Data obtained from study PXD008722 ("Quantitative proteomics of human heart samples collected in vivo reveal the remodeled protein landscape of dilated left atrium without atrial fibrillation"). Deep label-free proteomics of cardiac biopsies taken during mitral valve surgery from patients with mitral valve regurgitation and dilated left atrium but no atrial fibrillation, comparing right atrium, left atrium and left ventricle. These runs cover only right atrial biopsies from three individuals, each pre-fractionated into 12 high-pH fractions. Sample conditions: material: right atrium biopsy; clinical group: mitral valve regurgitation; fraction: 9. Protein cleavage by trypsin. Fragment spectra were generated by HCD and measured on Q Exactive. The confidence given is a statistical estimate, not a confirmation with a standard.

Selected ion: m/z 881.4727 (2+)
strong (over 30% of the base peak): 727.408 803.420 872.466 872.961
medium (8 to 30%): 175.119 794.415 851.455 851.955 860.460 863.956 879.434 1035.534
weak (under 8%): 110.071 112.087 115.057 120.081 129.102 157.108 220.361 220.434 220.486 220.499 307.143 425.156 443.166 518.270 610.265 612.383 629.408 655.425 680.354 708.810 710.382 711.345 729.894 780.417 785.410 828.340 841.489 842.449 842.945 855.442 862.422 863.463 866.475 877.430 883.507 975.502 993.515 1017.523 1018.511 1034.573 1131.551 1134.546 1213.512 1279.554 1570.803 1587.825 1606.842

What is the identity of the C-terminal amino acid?
R = arginine.

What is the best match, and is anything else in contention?
RASALIDRPAPYFER
Estimated probability: 99%

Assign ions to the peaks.
imm R-NH3: 112.087
imm F: 120.081
y1-H2O: 157.108
y1: 175.119
y8^2+: 518.270
b6: 612.383
y11-NH3^2+: 680.354
b7-NH3: 710.382
y5: 711.345
b7: 727.408
b13^2+: 729.894
b14-H2O^2+: 785.410
b14^2+: 794.415
y14^2+: 803.420
b8-NH3: 866.475
precursor-H2O^2+: 872.466
precursor-NH3^2+: 872.961
y7: 879.434
b8: 883.507
y8-H2O: 1017.523
y8-NH3: 1018.511
b10-NH3: 1034.573
y8: 1035.534
b14-NH3: 1570.803
b14: 1587.825

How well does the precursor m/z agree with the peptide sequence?
The m/z calculates to 881.4734, so the error is -0.8 ppm.

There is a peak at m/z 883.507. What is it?
What appears at m/z 883.507 is b8, namely the first 8 residues (RASALIDR), charge 1+.

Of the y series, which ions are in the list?
y1, y5, y7, y8 and y14.

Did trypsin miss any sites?
1, located after R1.